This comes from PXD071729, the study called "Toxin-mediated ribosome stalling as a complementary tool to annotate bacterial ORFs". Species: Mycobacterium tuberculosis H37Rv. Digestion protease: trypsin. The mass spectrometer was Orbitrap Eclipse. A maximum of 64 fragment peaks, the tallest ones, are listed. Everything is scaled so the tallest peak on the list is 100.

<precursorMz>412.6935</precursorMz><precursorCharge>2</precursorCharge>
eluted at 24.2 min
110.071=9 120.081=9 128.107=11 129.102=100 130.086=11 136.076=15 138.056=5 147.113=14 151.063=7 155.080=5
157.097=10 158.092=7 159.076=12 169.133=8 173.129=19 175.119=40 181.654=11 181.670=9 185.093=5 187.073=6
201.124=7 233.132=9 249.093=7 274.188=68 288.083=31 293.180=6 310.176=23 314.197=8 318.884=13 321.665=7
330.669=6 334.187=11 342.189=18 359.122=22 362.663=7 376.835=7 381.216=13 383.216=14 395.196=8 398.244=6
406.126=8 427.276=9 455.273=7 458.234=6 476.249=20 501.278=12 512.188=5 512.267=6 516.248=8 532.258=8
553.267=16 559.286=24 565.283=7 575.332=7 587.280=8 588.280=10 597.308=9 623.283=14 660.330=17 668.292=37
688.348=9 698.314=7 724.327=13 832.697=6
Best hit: GVDGDAYK
Probability correct: 99%
Also possible: none close
Modified residues: none
Mass error: +1.5 ppm
Intensity explained: 33%
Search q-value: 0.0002
Organism: Mycobacterium tuberculosis
Neutral mass: 823.372 Da
Matched peaks: 147.113 -> y1 +K; 310.176 -> y2 +Y; 381.216 -> y3 +A; 553.267 -> y5 +GD; 668.292 -> y6 +D; 157.097 -> b2 +GV; 130.086 -> y1-NH3; 129.102 -> a2; 288.083 -> int DGD; 359.122 -> int DGDA; 136.076 -> immonium Y